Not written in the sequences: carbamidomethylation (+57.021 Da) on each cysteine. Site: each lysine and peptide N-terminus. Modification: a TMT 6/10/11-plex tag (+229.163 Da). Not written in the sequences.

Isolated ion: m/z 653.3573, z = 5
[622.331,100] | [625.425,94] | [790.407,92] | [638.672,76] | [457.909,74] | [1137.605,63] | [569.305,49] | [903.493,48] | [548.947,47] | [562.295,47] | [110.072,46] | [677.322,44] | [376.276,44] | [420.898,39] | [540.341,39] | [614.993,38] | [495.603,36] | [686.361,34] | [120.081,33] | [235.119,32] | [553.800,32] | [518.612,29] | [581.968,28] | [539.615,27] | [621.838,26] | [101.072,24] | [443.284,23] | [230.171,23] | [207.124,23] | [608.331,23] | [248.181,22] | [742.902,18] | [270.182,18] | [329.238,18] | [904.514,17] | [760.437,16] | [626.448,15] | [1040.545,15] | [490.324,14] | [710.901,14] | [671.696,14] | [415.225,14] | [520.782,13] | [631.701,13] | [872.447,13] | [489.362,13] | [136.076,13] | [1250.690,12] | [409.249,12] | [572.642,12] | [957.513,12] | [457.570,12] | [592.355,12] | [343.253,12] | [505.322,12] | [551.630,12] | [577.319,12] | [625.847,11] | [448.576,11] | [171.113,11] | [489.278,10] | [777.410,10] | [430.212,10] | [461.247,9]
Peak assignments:
461.25 y5
562.30 y6
677.32 y7
790.41 y8
903.49 y9
1040.55 y10
520.78 y10++
1137.61 y11
569.31 y11++
1250.69 y12
625.85 y12++
710.90 y14++
760.44 y15++
489.28 b4++
553.80 b5++
622.33 b6++
415.23 b6+++
686.36 b7++
457.91 b7+++
742.90 b8++
495.60 b8+++
548.95 b9+++
872.45 b10++
581.97 b10+++
614.99 b11+++
957.51 b12++
638.67 b12+++
671.70 b13+++
171.11 internal-VA
207.12 internal-PH-CO
235.12 internal-PH
270.18 internal-VVA
430.21 internal-CVVA
101.07 imm Q
110.07 imm H
230.17 whole tag
Suggested sequence: KTCEEHQLCVVAVLPHILDTGATGR
Assignment confidence: firm
Not ruled out: none found
Elemental formula: C135[13C]8H238N38[15N]2O42S2
Monoisotopic mass: 3261.7368 Da
Bonds covered: 17 of 24
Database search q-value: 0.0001
Protein match: Protein disulfide-isomerase A6 (Pdia6, Q63081)
Order not shown by the fragments: K1-E4, G21-R25

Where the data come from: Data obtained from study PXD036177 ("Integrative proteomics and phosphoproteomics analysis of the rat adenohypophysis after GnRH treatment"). This sample is of Rattus norvegicus origin. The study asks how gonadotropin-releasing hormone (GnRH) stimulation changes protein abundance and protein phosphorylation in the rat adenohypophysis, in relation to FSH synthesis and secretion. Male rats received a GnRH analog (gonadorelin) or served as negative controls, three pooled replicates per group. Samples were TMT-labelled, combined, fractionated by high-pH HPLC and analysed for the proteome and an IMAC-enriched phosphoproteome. Conditions of this sample: material: adenohypophysis; multiplexed conditions: negative control and GnRH (gonadorelin) treated. enzyme=trypsin. Spectra were recorded on Q Exactive HF using HCD fragmentation.